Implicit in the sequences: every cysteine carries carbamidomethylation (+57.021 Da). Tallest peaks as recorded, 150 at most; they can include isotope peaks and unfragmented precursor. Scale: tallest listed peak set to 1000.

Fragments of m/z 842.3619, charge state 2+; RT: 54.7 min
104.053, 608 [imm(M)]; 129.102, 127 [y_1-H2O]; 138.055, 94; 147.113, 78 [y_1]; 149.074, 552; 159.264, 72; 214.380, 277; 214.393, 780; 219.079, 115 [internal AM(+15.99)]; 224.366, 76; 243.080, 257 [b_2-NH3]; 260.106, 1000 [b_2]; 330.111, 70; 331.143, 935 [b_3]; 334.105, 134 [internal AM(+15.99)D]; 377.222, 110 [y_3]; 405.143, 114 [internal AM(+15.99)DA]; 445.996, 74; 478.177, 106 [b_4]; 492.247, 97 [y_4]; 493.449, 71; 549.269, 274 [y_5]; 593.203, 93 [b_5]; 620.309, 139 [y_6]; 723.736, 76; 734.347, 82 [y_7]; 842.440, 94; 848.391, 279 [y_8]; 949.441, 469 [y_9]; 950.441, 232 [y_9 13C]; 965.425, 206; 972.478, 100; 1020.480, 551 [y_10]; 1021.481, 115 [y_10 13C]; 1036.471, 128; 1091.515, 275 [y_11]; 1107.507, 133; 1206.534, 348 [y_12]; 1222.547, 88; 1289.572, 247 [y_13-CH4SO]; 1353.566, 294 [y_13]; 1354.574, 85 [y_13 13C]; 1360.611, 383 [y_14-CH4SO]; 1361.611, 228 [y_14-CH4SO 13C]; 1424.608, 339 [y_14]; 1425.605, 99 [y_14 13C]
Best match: MQAM(+15.99)DAATNNAGDMVK - 99%
Modifications: oxidation on M4 | Explained intensity: 74% | Stretches of unproven order: M1-Q2, M14-V15

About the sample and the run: Sample conditions: organism: microbial mat metagenome (Epsilon- and Gammaproteobacteria); material: filamentous microbial biofilm; setting: shallow-water marine gas vent, about 3 m depth; extract: total protein, Laemmli buffer and urea, in-gel trypsin digest; method: label-free nanoLC-MS/MS, C18, Q Exactive HF, data-dependent acquisition. Enzyme: trypsin.